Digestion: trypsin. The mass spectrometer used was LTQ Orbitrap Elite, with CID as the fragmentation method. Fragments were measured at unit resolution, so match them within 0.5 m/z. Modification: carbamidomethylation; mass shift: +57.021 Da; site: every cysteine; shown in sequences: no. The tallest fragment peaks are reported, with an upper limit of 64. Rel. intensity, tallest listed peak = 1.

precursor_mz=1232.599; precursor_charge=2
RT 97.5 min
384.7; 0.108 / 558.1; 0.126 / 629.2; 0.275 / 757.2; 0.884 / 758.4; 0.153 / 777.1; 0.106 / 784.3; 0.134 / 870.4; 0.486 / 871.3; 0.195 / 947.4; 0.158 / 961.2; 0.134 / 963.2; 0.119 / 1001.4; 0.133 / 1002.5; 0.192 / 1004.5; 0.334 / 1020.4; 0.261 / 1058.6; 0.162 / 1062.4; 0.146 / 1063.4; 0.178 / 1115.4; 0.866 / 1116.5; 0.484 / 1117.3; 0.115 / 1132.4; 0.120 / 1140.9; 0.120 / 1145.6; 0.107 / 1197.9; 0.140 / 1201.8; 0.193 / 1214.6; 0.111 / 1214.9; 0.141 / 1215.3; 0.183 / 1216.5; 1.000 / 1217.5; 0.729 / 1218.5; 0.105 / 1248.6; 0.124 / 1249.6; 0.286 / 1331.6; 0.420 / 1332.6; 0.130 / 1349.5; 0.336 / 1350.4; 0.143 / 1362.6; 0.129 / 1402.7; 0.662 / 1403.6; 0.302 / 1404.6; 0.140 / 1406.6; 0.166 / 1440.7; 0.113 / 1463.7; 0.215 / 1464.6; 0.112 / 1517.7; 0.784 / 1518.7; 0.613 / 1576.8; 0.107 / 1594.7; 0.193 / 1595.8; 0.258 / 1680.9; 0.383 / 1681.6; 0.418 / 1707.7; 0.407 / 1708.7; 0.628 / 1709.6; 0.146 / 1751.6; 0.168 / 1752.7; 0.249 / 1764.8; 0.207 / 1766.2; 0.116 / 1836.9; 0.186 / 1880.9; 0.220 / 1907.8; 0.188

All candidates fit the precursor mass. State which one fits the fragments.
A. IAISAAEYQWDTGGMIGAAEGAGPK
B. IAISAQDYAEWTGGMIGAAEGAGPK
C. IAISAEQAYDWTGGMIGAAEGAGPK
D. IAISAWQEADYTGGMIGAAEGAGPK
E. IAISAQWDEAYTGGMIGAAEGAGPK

Candidate C. Matched b and y ions by option: 20 for A, 21 for B, 24 for C, 17 for D and 18 for E.

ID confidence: very strong
Fragment ions: 558.1 (y6), 629.2 (y7), 757.2 (y9), 870.4 (y10), 1001.4 (y11), 1058.6 (y12), 1115.4 (y13), 1216.5 (y14), 1402.7 (y15), 1517.7 (y16), 1680.9 (y17), 1751.6 (y18), 784.3 (b8), 947.4 (b9), 1062.4 (b10), 1248.6 (b11), 1349.5 (b12), 1406.6 (b13), 1463.7 (b14), 1594.7 (b15), 1707.7 (b16), 1764.8 (b17), 1331.6 (b12-H2O), 871.3 (y10 M+1), 1116.5 (y13 M+1), 1217.5 (y14 M+1), 1350.4 (b12 M+1), 1403.6 (y15 M+1), 1464.6 (b14 M+1), 1518.7 (y16 M+1)